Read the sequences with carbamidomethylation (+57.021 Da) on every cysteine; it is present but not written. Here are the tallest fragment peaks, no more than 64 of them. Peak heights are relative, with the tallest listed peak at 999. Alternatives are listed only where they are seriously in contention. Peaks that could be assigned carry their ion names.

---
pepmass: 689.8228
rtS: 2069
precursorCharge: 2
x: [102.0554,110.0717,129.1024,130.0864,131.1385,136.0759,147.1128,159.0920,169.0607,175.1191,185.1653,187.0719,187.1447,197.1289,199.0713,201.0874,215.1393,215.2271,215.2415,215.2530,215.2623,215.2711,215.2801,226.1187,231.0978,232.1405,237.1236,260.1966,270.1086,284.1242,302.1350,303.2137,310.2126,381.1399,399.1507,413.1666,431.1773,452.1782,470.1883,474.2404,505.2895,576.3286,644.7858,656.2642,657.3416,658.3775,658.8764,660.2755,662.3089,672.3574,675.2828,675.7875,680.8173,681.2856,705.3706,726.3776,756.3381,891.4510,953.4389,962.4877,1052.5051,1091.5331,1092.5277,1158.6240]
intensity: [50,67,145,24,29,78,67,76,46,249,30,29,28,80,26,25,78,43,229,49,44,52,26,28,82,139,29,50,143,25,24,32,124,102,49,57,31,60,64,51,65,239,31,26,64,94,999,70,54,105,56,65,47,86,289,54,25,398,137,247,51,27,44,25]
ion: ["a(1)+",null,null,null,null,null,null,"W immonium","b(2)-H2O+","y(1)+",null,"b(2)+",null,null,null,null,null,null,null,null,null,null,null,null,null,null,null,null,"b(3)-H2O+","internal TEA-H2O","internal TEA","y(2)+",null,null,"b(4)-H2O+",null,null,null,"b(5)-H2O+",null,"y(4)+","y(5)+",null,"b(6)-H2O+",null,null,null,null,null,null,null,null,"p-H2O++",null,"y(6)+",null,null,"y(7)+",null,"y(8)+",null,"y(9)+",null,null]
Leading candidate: EGTEAWEAAMKR - 0.99
Modifications: none | Molecular formula: C58H91N17O20S | Precursor error: -2.6 ppm | Bond coverage: 9 of 11 | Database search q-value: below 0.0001 | Organism: Homo sapiens | Residues the ladder does not order: E1-G2, A9-M10

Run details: Antibody cross-linked to CNBr-activated Sepharose 4B, pull-down from membrane or nuclear extracts; target band excised from Coomassie-stained SDS-PAGE, in-gel digested; LC-MS/MS on Q Exactive or LTQ Orbitrap Velos. Conditions of this sample: material: SDS-PAGE gel band of immunoprecipitate; treatment: immunoprecipitation with monoclonal antibody; extract: antibody pull-down, in-gel digest. Enzymatic digestion was performed using trypsin. Fragmented by HCD.